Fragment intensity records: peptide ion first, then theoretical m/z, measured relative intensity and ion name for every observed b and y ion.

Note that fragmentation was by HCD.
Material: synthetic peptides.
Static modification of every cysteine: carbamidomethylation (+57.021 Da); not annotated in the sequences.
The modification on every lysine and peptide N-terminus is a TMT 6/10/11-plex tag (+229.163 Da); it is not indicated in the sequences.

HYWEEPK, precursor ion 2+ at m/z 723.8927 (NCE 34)
367.229; 65% <b1>
376.276; 11% <y1>
473.328; 100% <y2>
530.292; 35% <b2>
602.371; 19% <y3>
716.372; 13% <b3>
731.414; 23% <y4>
845.414; 21% <b4>
917.493; 31% <y5>
974.457; 27% <b5>
1071.510; 2% <b6>
1080.556; 29% <y6>

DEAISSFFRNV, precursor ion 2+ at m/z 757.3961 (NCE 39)
118.086; 2% <y1>
232.129; 8% <y2>
345.197; 100% <b1>
388.230; 12% <y3>
474.240; 67% <b2>
535.299; 7% <y4>
545.277; 95% <b3>
641.835; 25% <b9++>
658.361; 48% <b4>
682.367; 6% <y5>
698.857; 12% <b10++>
745.393; 32% <b5>
769.399; 7% <y6>
832.425; 38% <b6>
856.431; 17% <y7>
969.515; 8% <y8>
979.493; 19% <b7>
1040.552; 19% <y9>
1126.562; 8% <b8>
1169.595; 27% <y10>

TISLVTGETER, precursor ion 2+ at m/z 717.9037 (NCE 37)
175.119; 100% <y1>
304.162; 10% <y2>
331.218; 78% <b1>
405.209; 38% <y3>
444.302; 39% <b2>
531.334; 65% <b3>
534.252; 4% <y4>
591.273; 18% <y5>
644.418; 85% <b4>
692.321; 28% <y6>
743.486; 71% <b5>
791.389; 26% <y7>
844.534; 26% <b6>
901.556; 16% <b7>
904.473; 22% <y8>
991.505; 61% <y9>
1030.598; 24% <b8>
1104.589; 40% <y10>
1131.646; 7% <b9>

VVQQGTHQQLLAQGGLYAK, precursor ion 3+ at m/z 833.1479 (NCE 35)
329.239; 20% <b1>
376.276; 45% <y1>
428.307; 16% <b2>
447.313; 43% <y2>
490.280; 30% <b7++>
554.309; 76% <b8++>
556.366; 17% <b3>
610.376; 37% <y3>
618.338; 100% <b9++>
674.880; 43% <b10++>
684.424; 13% <b4>
723.460; 10% <y4>
731.422; 14% <b11++>
741.446; 18% <b5>
766.941; 6% <b12++>
780.482; 18% <y5>
828.475; 2% <y13++>
830.970; 2% <b13++>
837.503; 54% <y6>
842.493; 48% <b6>
859.481; 2% <b14++>
887.992; 2% <b15++>
944.534; 1% <b16++>
965.562; 24% <y7>
979.552; 20% <b7>
1035.568; 1% <y17++>
1036.599; 37% <y8>
1107.611; 5% <b8>
1149.683; 19% <y9>
1235.669; 3% <b9>
1262.767; 8% <y10>
1348.753; 2% <b10>
1390.826; 4% <y11>
1461.838; 2% <b11>

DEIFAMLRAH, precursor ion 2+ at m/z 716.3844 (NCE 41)
156.077; 100% <y1>
227.114; 21% <y2>
345.197; 45% <b1>
383.215; 5% <y3>
474.240; 52% <b2>
496.299; 5% <y4>
587.324; 34% <b3>
603.331; 22% <b8++>
698.377; 9% <y6>
734.392; 35% <b4>
805.429; 63% <b5>
845.445; 12% <y7>
936.470; 34% <b6>
958.529; 13% <y8>
1049.554; 11% <b7>
1087.572; 12% <y9>

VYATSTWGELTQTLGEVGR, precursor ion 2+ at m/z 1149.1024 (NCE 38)
175.119; 19% <y1>
232.140; 9% <y2>
329.239; 100% <b1>
331.209; 27% <y3>
460.251; 4% <y4>
492.302; 61% <b2>
517.273; 15% <y5>
563.339; 44% <b3>
630.357; 10% <y6>
664.387; 27% <b4>
731.405; 8% <y7>
751.419; 17% <b5>
852.466; 17% <b6>
859.463; 7% <y8>
960.511; 10% <y9>
1038.546; 7% <b7>
1073.595; 12% <y10>
1095.567; 6% <b8>
1202.638; 5% <y11>
1224.610; 13% <b9>
1259.659; 15% <y12>
1337.694; 4% <b10>
1438.742; 2% <b11>
1445.738; 7% <y13>
1546.786; 4% <y14>
1633.818; 3% <y15>
1734.866; 2% <y16>
1805.903; 3% <y17>

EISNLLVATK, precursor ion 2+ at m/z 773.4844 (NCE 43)
359.213; 100% <b1>
376.276; 34% <y1>
472.297; 29% <b2>
477.323; 30% <y2>
548.361; 37% <y3>
559.329; 20% <b3>
647.429; 20% <y4>
673.372; 50% <b4>
760.513; 11% <y5>
786.456; 40% <b5>
873.597; 3% <y6>
899.540; 25% <b6>
987.640; 2% <y7>
998.608; 10% <b7>
1069.646; 3% <b8>
1074.672; 4% <y8>
1187.756; 2% <y9>

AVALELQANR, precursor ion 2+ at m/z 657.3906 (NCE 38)
175.119; 37% <y1>
289.162; 7% <y2>
301.207; 69% <b1>
360.199; 7% <y3>
400.276; 40% <b2>
471.313; 45% <b3>
488.258; 7% <y4>
584.397; 35% <b4>
601.342; 40% <y5>
713.440; 100% <b5>
730.384; 13% <y6>
826.524; 28% <b6>
914.505; 36% <y8>
954.582; 14% <b7>
1013.574; 30% <y9>
1025.619; 6% <b8>

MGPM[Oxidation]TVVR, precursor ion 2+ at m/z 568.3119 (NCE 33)
175.119; 96% <y1>
274.187; 5% <y2>
361.211; 41% <b1>
373.256; 13% <y3>
418.232; 21% <b2>
474.303; 7% <y4>
515.285; 100% <b3>
662.320; 7% <b4>
718.392; 5% <y6>
763.368; 15% <b5>
775.413; 20% <y7>
862.436; 20% <b6>
961.505; 16% <b7>

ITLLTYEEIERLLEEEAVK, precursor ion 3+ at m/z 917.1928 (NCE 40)
343.254; 85% <b1>
376.276; 100% <y1>
444.302; 81% <b2>
475.344; 33% <y2>
546.381; 43% <y3>
557.386; 71% <b3>
658.393; 29% <y9++>
670.470; 62% <b4>
675.424; 27% <y4>
722.914; 5% <y10++>
771.518; 48% <b5>
779.456; 18% <y11++>
795.951; 14% <b11++>
804.466; 34% <y5>
843.977; 20% <y12++>
852.493; 4% <b12++>
908.499; 8% <y13++>
909.035; 8% <b13++>
933.509; 30% <y6>
934.581; 20% <b6>
973.556; 12% <b14++>
990.030; 9% <y14++>
1038.077; 8% <b15++>
1040.554; 19% <y15++>
1046.593; 26% <y7>
1063.624; 30% <b7>
1097.096; 21% <y16++>
1102.599; 22% <b16++>
1138.117; 16% <b17++>
1153.638; 13% <y17++>
1159.677; 26% <y8>
1187.651; 7% <b18++>
1192.666; 46% <b8>
1204.162; 36% <y18++>
1305.750; 9% <b9>
1315.778; 5% <y9>
1434.793; 7% <b10>
1686.948; 3% <y12>
1979.053; 2% <y14>

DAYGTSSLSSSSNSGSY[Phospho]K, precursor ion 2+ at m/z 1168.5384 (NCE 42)
345.197; 100% <b1>
376.276; 41% <y1>
416.234; 57% <b2>
579.298; 36% <b3>
619.305; 10% <y2>
636.319; 27% <b4>
706.337; 13% <y3>
737.367; 17% <b5>
763.359; 16% <y4>
824.399; 20% <b6>
850.391; 16% <y5>
911.431; 24% <b7>
1024.515; 10% <b8>
1051.466; 7% <y7>
1111.547; 9% <b9>